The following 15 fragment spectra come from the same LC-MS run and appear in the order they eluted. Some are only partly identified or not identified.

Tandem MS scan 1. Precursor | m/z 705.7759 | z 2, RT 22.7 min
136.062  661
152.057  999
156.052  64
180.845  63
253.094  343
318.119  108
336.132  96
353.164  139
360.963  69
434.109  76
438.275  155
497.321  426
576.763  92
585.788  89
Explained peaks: 253.094: b2, 336.132: b3-H3PO4, 434.109: b3, 497.321: y4
Possible sequences:
- HDT(ph)PDTS(ph)PPRK | 0.75
- HDTPDT(ph)S(ph)PPRK | 0.10
These differ only in where the modification sits.
Protein: BUD13 homolog (Bud13, Q8R149)

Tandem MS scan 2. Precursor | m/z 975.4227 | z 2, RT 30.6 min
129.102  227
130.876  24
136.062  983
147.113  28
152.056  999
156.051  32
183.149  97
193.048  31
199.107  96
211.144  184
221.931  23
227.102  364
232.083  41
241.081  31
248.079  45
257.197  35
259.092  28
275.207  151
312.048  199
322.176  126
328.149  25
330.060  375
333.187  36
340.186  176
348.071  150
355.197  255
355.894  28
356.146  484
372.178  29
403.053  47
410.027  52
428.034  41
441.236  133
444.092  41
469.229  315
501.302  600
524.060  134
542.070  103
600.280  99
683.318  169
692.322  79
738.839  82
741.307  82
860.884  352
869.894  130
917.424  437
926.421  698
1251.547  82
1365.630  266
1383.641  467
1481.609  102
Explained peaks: 129.102: y1-H2O, 147.113: y1, 183.149: a2, 211.144: b2, 257.197: y2-H2O, 275.207: y2, 322.176: b3-H2O, 340.186: b3, 355.197: int(PEK), 356.146: int(PEE), 441.236: a4, 469.229: b4, 501.302: y4, 600.280: y10-H3PO4²⁺, 692.322: y12-H3PO4²⁺, 741.307: y12²⁺, 869.894: y15-H3PO4²⁺, 1383.641: y12-H3PO4, 1481.609: y12
Possible sequences:
- LPEEPSS(ph)EDEQQPEKK | 0.85
- LPEEPS(ph)SEDEQQPEKK | 0.10
These differ only in where the modification sits.
Mods: phosphorylation on S7
Molecular formula: C78H125N20O36P
Protein: Intersectin-1 (Itsn1, Q9Z0R4)

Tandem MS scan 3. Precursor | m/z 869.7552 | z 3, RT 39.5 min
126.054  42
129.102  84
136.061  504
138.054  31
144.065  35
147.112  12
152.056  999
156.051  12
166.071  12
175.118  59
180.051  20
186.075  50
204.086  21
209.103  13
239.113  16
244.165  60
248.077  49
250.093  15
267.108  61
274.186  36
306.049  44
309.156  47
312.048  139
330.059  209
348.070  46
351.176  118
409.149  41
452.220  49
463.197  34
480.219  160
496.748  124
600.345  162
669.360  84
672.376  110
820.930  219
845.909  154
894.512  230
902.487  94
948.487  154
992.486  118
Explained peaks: 175.118: y1, 351.176: b3, 463.197: b4-NH3, 480.219: b4, 496.748: y8²⁺, 600.345: y5, 669.360: y6-H3PO4, 894.512: y8-H3PO4, 902.487: y19-H3PO4²⁺, 992.486: y8
Possible sequences:
- VNHEPEPASGASPGATIPKS(ph)PSQLR | 0.90
Mods: phosphorylation on S20
Molecular formula: C108H176N33O40P
Protein: Myc box-dependent-interacting protein 1 (Bin1, O08539)

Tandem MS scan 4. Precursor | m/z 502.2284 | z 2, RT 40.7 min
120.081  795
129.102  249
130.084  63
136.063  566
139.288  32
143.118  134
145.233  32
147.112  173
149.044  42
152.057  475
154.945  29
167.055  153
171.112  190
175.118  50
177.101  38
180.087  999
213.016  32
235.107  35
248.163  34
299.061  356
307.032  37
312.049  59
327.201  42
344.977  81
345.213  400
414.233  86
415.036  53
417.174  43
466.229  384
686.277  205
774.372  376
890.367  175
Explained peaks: 120.081: immonium F, 129.102: y1-H2O, 130.084: y1-NH3, 143.118: a2, 147.112: y1, 171.112: b2, 248.163: y2, 327.201: y3-H2O, 345.213: y3, 414.233: y4-H3PO4, 417.174: y7²⁺, 686.277: y6, 890.367: y8
Possible sequences:
- LGFSSS(ph)PTK | 0.70
- LGFS(ph)SSPTK | 0.20
These differ only in where the modification sits.
Protein: AHNAK nucleoprotein 2 (Ahnak2, A0A7N9VR94)

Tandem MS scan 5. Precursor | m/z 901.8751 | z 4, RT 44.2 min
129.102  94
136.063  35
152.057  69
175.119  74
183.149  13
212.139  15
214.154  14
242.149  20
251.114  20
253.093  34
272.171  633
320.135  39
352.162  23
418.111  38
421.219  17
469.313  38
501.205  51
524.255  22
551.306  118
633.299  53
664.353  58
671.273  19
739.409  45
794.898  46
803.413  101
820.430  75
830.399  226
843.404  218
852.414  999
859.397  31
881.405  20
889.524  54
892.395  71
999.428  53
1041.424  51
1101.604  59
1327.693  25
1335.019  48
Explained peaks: 175.119: y1, 272.171: y2, 352.162: int(VHD), 421.219: int(PVSH), 469.313: b4, 524.255: y4, 551.306: b10²⁺, 633.299: int(PVSHPD), 664.353: b12²⁺, 881.405: y7, 889.524: b8, 1101.604: b10, 1327.693: b12
Possible sequences:
- KVQIPVSHPDPEPVS(ph)DNEDDS(ph)YDEEVHDPR | 0.50
- KVQIPVSHPDPEPVS(ph)DNEDDSY(ph)DEEVHDPR | 0.20
- KVQIPVSHPDPEPVSDNEDDS(ph)Y(ph)DEEVHDPR | 0.15
These differ only in where the modification sits.
Protein: Tight junction protein 1 (Tjp1, P39447)

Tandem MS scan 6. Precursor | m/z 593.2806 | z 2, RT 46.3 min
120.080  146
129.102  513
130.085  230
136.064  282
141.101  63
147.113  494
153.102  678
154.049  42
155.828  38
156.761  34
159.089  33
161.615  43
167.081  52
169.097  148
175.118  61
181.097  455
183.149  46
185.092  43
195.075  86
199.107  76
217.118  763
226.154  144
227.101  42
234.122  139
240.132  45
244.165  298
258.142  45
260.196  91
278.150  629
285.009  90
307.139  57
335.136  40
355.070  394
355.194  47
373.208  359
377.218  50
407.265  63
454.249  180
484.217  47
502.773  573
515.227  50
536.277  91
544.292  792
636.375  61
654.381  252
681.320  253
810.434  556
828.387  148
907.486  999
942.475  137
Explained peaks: 120.080: immonium F, 129.102: y1-H2O, 130.085: y1-NH3, 147.113: y1, 167.081: int(PS-H2O), 181.097: b2-H3PO4, 185.092: int(PS), 260.196: y2, 278.150: b3-H3PO4, 407.265: y3, 454.249: y9²⁺, 502.773: y10²⁺, 544.292: prec-H3PO4²⁺, 636.375: y6, 681.320: b8-H3PO4, 810.434: y8, 828.387: b9-H3PO4, 907.486: y9
Possible sequences:
- T(ph)PPSSSAAFLK | 0.99
Mods: phosphorylation on T1
Molecular formula: C50H81N12O19P
Protein: Pleckstrin homology-like domain family B member 2 (Phldb2, Q8K1N2)

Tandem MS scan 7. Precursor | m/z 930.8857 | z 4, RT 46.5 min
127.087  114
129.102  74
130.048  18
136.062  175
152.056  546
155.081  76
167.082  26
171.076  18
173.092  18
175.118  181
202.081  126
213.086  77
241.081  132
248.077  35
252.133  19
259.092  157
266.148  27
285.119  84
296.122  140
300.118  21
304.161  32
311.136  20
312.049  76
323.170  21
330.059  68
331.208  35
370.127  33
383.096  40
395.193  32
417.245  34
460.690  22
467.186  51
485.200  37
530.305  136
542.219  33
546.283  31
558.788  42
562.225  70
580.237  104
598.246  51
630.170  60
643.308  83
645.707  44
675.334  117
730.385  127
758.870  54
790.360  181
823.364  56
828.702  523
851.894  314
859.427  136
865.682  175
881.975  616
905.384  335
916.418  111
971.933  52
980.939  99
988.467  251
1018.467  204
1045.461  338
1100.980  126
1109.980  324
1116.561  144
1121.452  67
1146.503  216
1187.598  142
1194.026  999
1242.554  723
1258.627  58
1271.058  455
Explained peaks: 127.087: int(GP-CO), 155.081: int(GP), 175.118: y1, 202.081: b2, 213.086: int(PD), 241.081: int(EE-H2O), 252.133: int(GPP), 259.092: int(EE), 266.148: int(PPA), 285.119: b3-H3PO4, 300.118: int(PDS), 323.170: int(GPPA), 331.208: y3, 383.096: b3, 395.193: int(PPAE), 485.200: int(PDSGQ), 530.305: y5, 542.219: int(PDSGQG), 558.788: y10²⁺, 598.246: b6-H3PO4, 730.385: y7, 758.870: y14²⁺, 828.702: y23³⁺, 851.894: y16²⁺, 859.427: y8, 916.418: y17²⁺, 971.933: y18-H2O²⁺, 980.939: y18²⁺, 988.467: y9, 1045.461: y19²⁺, 1100.980: y20-H2O²⁺, 1109.980: y20²⁺, 1116.561: y10, 1187.598: y11, 1194.026: y22²⁺, 1242.554: y23²⁺, 1258.627: y12, 1271.058: y24²⁺
Possible sequences:
- NST(ph)PSEPDSGQGPPAEEEEGEEEAAKEEAEAQGVR | 0.85
- NS(ph)TPSEPDSGQGPPAEEEEGEEEAAKEEAEAQGVR | 0.10
These differ only in where the modification sits.
Mods: phosphorylation on T3
Molecular formula: C146H227N42O70P
Protein: Hepatoma-derived growth factor (Hdgf, P51859)

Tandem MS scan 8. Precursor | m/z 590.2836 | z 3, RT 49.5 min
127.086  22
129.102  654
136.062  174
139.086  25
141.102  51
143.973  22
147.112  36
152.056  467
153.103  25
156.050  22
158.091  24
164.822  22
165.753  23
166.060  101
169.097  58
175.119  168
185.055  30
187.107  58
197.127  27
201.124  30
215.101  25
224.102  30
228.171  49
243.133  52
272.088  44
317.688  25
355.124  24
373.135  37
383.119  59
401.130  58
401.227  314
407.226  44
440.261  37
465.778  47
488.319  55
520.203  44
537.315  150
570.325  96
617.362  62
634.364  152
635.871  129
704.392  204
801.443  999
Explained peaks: 158.091: y1-NH3, 175.119: y1, 185.055: b2-H3PO4, 201.124: int(SL), 228.171: int(VK), 243.133: int(EL), 272.088: b3-H3PO4, 401.130: b4-H3PO4, 401.227: y7²⁺, 488.319: y4, 570.325: y10-H2O²⁺, 617.362: y5, 635.871: y11²⁺, 704.392: y6, 801.443: y7
Possible sequences:
- S(ph)DSELEVKPSESLLR | 0.70
- SDS(ph)ELEVKPSESLLR | 0.30
These differ only in where the modification sits.
Protein: Phosphatidate phosphatase LPIN2 (Lpin2, Q99PI5)

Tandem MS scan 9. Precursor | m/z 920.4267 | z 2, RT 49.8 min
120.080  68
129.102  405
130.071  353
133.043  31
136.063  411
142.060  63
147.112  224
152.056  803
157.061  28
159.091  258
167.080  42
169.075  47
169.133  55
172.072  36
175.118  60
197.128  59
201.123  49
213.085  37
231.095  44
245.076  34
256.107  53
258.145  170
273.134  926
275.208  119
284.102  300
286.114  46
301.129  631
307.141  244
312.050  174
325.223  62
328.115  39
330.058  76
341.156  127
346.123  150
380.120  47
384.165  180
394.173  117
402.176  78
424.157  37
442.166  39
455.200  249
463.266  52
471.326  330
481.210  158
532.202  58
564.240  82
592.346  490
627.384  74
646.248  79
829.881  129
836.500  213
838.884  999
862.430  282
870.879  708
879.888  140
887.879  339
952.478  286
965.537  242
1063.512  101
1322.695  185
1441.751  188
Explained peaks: 129.102: y1-H2O, 147.112: y1, 159.091: immonium W, 258.145: int(GIS), 273.134: a2, 275.208: y2, 284.102: b2-NH3, 301.129: b2, 325.223: int(PVK), 328.115: int(TED-H2O), 346.123: int(TED), 384.165: b3-H2O, 402.176: b3, 471.326: y4, 532.202: int(WTED), 627.384: y6-H3PO4, 646.248: b5, 952.478: y9, 1063.512: y10-H2O, 1441.751: y14-H3PO4
Possible sequences:
- NWTEDIEGGISS(ph)PVKK | 0.80
- NWTEDIEGGIS(ph)SPVKK | 0.20
These differ only in where the modification sits.
Protein: Nuclear factor 1 C-type (Nfic, P70255)

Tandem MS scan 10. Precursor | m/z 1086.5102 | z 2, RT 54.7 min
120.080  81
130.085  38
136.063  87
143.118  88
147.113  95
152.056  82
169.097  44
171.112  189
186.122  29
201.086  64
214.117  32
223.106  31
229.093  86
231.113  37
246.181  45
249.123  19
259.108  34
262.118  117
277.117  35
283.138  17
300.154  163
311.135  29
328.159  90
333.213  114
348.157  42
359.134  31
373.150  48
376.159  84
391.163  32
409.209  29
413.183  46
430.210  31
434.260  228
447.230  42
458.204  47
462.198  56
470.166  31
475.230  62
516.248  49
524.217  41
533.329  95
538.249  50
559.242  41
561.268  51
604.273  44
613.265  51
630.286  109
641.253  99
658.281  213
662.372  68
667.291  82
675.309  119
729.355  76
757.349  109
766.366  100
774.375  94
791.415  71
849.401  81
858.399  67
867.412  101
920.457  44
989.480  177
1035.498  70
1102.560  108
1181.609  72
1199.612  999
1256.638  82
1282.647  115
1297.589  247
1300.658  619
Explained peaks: 120.080: immonium F, 130.085: y1-NH3, 143.118: a2, 147.113: y1, 171.112: b2, 186.122: int(NV-CO), 201.086: int(AE), 214.117: int(NV), 229.093: int(NN), 246.181: y2, 249.123: int(EF-CO), 259.108: int(EF-H2O), 262.118: int(FN), 277.117: int(EF), 300.154: b3, 328.159: int(NNV), 333.213: y3, 348.157: int(AEF), 373.150: int(EFN-H2O), 376.159: int(FNN), 391.163: int(EFN), 434.260: y4, 462.198: int(AEFN), 475.230: int(FNNV), 533.329: y5, 561.268: b5, 658.281: b6-NH3, 662.372: y6, 675.309: b6, 757.349: b7-NH3, 774.375: b7, 791.415: y7, 858.399: b8-NH3, 920.457: y8, 989.480: y9-H3PO4, 1102.560: y10-H3PO4, 1199.612: y11-H3PO4, 1297.589: y11, 1300.658: y12-H3PO4
Possible sequences:
- VAEFNNVTPLS(ph)EEEVTSVK | 0.99
Mods: phosphorylation on S11
Molecular formula: C91H147N22O37P
Protein: Microtubule-associated protein 4 (Map4, P27546)

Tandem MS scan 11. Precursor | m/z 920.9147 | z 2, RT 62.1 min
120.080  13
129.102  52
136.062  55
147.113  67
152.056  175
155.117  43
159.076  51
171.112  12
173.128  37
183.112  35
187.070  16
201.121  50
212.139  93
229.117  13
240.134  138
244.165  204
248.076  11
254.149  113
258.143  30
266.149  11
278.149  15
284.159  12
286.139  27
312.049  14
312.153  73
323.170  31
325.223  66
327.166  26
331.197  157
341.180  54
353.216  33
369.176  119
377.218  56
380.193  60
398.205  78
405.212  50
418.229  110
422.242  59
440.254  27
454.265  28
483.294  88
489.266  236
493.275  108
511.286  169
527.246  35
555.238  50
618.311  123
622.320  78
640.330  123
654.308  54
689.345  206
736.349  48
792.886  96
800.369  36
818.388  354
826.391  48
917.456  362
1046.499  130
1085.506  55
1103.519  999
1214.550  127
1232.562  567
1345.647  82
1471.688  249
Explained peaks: 129.102: y1-H2O, 147.113: y1, 159.076: b2, 171.112: int(LG), 173.128: int(SL-CO), 183.112: int(SL-H2O), 187.070: int(EG), 201.121: int(SL), 229.117: int(EV), 240.134: int(SLG-H2O), 244.165: y2, 254.149: b3-H2O, 258.143: int(SLG), 286.139: int(GEV), 331.197: y3, 398.205: b5-H3PO4, 418.229: y4, 489.266: y5, 511.286: b6-H3PO4, 618.311: y6, 640.330: b7-H3PO4, 689.345: y7, 736.349: y15-H3PO4²⁺, 792.886: y16-H3PO4²⁺, 818.388: y8, 826.391: b9-H3PO4, 917.456: y9, 1046.499: y10, 1085.506: y11-H2O, 1103.519: y11, 1214.550: y12-H2O, 1232.562: y12, 1345.647: y13, 1471.688: y15-H3PO4
Possible sequences:
- ASLGS(ph)LEGEVEAEASSPK | 0.99
Mods: phosphorylation on S5
Molecular formula: C73H122N19O34P
Protein: AHNAK nucleoprotein (Ahnak, E9Q616)

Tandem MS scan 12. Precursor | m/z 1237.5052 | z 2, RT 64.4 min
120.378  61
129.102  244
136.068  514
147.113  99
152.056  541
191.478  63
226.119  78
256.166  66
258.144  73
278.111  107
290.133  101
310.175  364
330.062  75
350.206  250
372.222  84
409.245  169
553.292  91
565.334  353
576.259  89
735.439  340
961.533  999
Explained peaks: 129.102: y1-H2O, 147.113: y1, 256.166: int(GVV), 278.111: int(YGG), 310.175: y2, 409.245: y3, 565.334: y5, 735.439: y7, 961.533: y9
Possible sequences:
- ATYGGLS(ph)S(ph)EDENEPEGLGVVYK | 0.35
- ATY(ph)GGLS(ph)SEDENEPEGLGVVYK | 0.15
- AT(ph)YGGLS(ph)SEDENEPEGLGVVYK | 0.15
- ATY(ph)GGLSS(ph)EDENEPEGLGVVYK | 0.10
These differ only in where the modification sits.

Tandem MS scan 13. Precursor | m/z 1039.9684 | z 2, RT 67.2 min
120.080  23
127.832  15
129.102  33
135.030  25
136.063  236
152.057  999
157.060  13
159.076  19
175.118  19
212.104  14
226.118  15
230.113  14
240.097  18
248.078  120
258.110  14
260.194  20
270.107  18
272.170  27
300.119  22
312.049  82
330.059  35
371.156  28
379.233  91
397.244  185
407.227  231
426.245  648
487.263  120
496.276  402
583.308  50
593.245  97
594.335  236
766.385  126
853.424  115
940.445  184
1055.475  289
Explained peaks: 159.076: int(AS), 175.118: y1, 272.170: y2, 407.227: b4-H2O, 426.245: y4, 496.276: b5, 583.308: b6, 593.245: y5, 594.335: y6-H3PO4, 766.385: y8-H3PO4, 853.424: y9-H3PO4, 940.445: y10-H3PO4, 1055.475: y11-H3PO4
Possible sequences:
- (pyro)-QISLASETLDSSGDVS(ph)PGPR | 0.99
Mods: cyclisation to pyroglutamate on the N-terminus and phosphorylation on S16
Molecular formula: C83H136N23O37P
Protein: Rho guanine nucleotide exchange factor 40 (Arhgef40, Q3UPH7)

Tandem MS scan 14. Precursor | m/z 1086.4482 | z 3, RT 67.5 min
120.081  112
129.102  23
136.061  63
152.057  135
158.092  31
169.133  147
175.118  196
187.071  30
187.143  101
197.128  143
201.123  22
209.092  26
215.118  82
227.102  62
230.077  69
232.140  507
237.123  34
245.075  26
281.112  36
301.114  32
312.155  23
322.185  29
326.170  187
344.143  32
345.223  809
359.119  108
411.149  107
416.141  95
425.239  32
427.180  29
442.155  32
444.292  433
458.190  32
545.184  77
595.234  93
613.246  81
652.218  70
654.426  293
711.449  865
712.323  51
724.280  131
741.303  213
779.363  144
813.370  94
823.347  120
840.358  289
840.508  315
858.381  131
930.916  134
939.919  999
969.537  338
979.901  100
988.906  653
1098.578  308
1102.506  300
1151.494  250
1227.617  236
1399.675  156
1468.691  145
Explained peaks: 158.092: y1-NH3, 175.118: y1, 187.071: int(GE), 187.143: a2, 197.128: b2-H2O, 209.092: int(EP-H2O), 227.102: int(EP), 230.077: int(ND), 232.140: y2, 245.075: int(DE), 301.114: int(GEN), 326.170: int(EVP), 344.143: int(DEV), 345.223: y3, 359.119: int(END), 416.141: int(GEND), 425.239: int(EVPV), 444.292: y4, 458.190: int(NDEV), 613.246: b6-NH3, 654.426: y6, 711.449: y7, 741.303: b7-H2O, 858.381: b8, 969.537: y9, 988.906: y18-H3PO4²⁺, 1098.578: y10, 1151.494: y21-H3PO4²⁺, 1227.617: y11, 1399.675: y13, 1468.691: y14-H3PO4
Possible sequences:
- TIGENDEVPVEPES(ph)DS(ph)GDEEEEGPIVLGR | 0.99
Mods: phosphorylation on S14 and phosphorylation on S16
Molecular formula: C128H203N33O62P2
Protein: Probable ATP-dependent RNA helicase DDX27 (Ddx27, Q921N6)

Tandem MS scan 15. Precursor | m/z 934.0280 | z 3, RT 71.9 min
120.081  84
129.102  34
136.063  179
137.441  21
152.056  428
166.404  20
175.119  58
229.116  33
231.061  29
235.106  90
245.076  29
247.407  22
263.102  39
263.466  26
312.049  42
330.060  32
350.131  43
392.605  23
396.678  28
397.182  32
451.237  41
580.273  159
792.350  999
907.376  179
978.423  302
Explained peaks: 120.081: immonium F, 175.119: y1, 229.116: int(LD), 231.061: int(DD), 235.106: a2, 245.076: int(DE), 263.102: b2, 350.131: b3, 396.678: y6²⁺, 580.273: y4, 792.350: y6, 907.376: y7, 978.423: y8
Possible sequences:
- DFSS(ph)QDSFDDELDAAVADPDEFER | 0.45
- DFSSQDS(ph)FDDELDAAVADPDEFER | 0.40
- DFS(ph)SQDSFDDELDAAVADPDEFER | 0.05
These differ only in where the modification sits.
Protein: Cytosolic phospholipase A2 (Pla2g4a, P47713)

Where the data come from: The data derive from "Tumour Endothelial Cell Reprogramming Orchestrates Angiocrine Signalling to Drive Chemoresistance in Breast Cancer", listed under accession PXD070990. Taxon: Mus musculus. Cells lysed in 8 M urea, reduced, alkylated, trypsin-bead digested, C18 desalted; phosphopeptides enriched with TiO2; label-free LC-MS/MS on Q Exactive, Mascot search, Pescal quantification. Sample details: strain: MMTV-PyMT tumour-derived cancer cells; material: cultured tumour epithelial cells; time: 2 days; extract: phosphopeptides (TiO2 enrichment). Digestion: trypsin. For these measurements the instrument was Q Exactive.